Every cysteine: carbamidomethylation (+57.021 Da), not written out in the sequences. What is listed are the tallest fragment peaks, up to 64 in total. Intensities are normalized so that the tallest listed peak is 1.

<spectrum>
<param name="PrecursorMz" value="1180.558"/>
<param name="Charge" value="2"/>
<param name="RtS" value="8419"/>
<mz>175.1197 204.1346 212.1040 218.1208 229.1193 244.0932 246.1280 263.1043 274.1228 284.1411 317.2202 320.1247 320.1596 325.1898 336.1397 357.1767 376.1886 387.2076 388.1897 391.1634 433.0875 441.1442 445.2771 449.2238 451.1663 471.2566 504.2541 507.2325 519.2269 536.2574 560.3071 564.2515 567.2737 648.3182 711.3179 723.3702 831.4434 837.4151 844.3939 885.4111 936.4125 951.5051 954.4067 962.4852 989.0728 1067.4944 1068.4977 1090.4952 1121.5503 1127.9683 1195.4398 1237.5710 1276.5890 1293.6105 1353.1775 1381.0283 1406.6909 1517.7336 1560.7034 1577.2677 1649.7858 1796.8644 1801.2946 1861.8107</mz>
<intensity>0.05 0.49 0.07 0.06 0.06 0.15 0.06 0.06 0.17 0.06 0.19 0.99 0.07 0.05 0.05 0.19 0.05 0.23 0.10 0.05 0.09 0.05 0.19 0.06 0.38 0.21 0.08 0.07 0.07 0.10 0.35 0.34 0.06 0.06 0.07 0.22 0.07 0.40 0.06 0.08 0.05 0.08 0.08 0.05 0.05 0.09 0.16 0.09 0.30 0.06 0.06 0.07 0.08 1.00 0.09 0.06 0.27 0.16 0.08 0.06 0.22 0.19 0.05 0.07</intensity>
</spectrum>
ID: DGFMLFDQIGDGNINYDQIGK - high
Molecular formula: C104H154N26O35S
Calculated monoisotopic mass: 2359.0791 Da
Intensity explained: 70%
Cleavages seen: 13 of 20
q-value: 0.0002
Species: Nematostella vectensis
Neutral mass: 2359.101 Da
Ions assigned: 204.13 y2, 317.22 y3, 445.28 y4, 560.31 y5, 723.37 y6, 837.42 y7, 1121.55 y10, 1293.61 y12, 1406.69 y13, 1649.79 y15, 1796.86 y16, 320.12 b3, 451.17 b4, 564.25 b5, 711.32 b6, 954.41 b8, 1067.49 b9, 1276.59 y12-NH3, 1517.73 y14-NH3, 536.26 a5, 244.09 int(DQ), 263.10 int(FD), 336.14 int(GFM), 357.18 int(DQI), 376.19 int(LFD), 391.16 int(FDQ), 449.22 int(GFML), 507.23 int(MLFD)

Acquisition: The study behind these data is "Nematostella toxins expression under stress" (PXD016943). Source organism: Nematostella vectensis. Sample conditions: material: whole polyps (3 females pooled); strain: North Carolina population; treatment: control (20 °C, normal conditions). The peptides result from digestion with trypsin. Instrument: Q Exactive; fragmentation: HCD.